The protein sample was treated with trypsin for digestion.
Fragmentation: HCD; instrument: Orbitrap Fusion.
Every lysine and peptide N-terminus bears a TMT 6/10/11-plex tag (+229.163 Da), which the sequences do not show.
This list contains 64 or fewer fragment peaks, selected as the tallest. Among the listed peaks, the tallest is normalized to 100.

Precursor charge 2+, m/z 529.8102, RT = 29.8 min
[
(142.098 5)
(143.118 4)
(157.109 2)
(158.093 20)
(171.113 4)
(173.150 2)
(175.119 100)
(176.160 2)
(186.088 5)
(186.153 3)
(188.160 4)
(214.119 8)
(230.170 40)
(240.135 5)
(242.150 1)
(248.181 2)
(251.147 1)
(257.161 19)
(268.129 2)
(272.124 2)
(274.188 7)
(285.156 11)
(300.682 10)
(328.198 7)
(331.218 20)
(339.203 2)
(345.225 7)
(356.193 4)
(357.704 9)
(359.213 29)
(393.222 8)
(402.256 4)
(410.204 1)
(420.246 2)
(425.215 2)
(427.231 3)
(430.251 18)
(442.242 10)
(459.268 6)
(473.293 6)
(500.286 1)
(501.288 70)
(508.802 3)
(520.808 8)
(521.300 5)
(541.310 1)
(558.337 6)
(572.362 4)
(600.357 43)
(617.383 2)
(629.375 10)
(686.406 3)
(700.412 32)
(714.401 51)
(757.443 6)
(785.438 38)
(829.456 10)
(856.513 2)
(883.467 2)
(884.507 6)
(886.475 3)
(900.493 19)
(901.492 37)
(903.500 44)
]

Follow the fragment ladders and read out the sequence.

The precursor m/z of 529.8102 at charge 2+ translates to a neutral mass of 1057.606 Da.

With water plus a proton (19.018) as the starting point, the y ladder from the C-terminus reads:
y1 175.119: +156.101 = R
y2 274.188: +99.069 = V
y3 345.225: +71.037 = A
y4 459.268: +114.043 = N
y5 558.337: +99.069 = V
y6 629.375: +71.038 = A
y7 700.412: +71.037 = A
Difference between MH+ and the last y ion: 358.20 = E with the terminal +229.16

Take a proton (1.007) as the start and read the b series from the N-terminus:
b1 359.213: +358.206 = E with the terminal +229.16
b2 430.251: +71.038 = A
b3 501.288: +71.037 = A
b4 600.357: +99.069 = V
b5 714.401: +114.044 = N
b6 785.438: +71.037 = A
b7 884.507: +99.069 = V
From the last b ion to the whole peptide (MH+, less water): 156.10 = R

Matched peptide: EAAVNAVR. Calculated mass: 1057.608 Da.

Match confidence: 99%
Fragment ions:
- internal-AV-CO, 143.12
- y1-H2O, 157.11
- y1-NH3, 158.09
- internal-AV, 171.11
- y1, 175.12
- internal-NA, 186.09
- internal-VN, 214.12
- whole tag, 230.17
- internal-AAV, 242.15
- y2-NH3, 257.16
- y2, 274.19
- internal-AVN, 285.16
- y3-NH3, 328.20
- a1, 331.22
- y3, 345.23
- internal-AAVN, 356.19
- b1, 359.21
- a2, 402.26
- b2, 430.25
- y4-NH3, 442.24
- y4, 459.27
- a3, 473.29
- b3, 501.29
- precursor-H2O++, 520.81
- precursor-NH3++, 521.30
- y5-NH3, 541.31
- y5, 558.34
- a4, 572.36
- b4, 600.36
- y6, 629.38
- a5, 686.41
- y7, 700.41
- b5, 714.40
- a6, 757.44
- b6, 785.44
- a7, 856.51
- b7, 884.51